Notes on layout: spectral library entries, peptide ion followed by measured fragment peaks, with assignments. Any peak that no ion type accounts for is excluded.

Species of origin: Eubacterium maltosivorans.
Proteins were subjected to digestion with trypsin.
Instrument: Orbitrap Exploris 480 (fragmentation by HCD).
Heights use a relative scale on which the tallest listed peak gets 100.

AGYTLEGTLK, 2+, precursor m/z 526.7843
129.102 15 y1-H2O
136.076 100 Y immonium
147.113 10 y1
393.183 7 b4
482.259 11 y9-H2O++
547.311 23 y5
660.392 45 y6
761.435 65 y7
924.495 11 y8
981.534 9 y9
Probability: 99%